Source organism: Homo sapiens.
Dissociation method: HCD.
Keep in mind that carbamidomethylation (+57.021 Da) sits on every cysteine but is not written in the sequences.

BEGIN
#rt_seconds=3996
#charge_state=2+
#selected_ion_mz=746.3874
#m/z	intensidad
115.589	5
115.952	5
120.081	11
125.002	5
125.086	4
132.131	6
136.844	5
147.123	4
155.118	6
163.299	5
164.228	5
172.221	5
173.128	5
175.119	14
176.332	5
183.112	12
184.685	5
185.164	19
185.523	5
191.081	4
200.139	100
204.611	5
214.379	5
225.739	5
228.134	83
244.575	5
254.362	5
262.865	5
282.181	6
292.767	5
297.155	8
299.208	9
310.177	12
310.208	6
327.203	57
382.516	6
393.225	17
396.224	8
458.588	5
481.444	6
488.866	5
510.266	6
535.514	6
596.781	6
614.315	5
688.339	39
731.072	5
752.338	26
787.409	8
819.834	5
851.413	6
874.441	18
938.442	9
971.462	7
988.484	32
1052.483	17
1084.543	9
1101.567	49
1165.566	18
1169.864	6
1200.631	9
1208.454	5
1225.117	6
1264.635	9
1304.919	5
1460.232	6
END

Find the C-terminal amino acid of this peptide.
Residue: arginine (R).

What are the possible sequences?
NLVINSVPM(ox)DFAR, probability 99%

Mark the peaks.
y1 at 175.119; y3 at 393.225; y6 at 752.338; y7 at 851.413; y8 at 938.442; y9 at 1052.483; y10 at 1165.566; y11 at 1264.635; b2 at 228.134; b3 at 327.203; y6-CH4SO at 688.339; y7-CH4SO at 787.409; y8-CH4SO at 874.441; y9-CH4SO at 988.484; y10-CH4SO at 1101.567; y11-CH4SO at 1200.631; b3-NH3 at 310.177; a2 at 200.139; a3 at 299.208; imm(F) at 120.081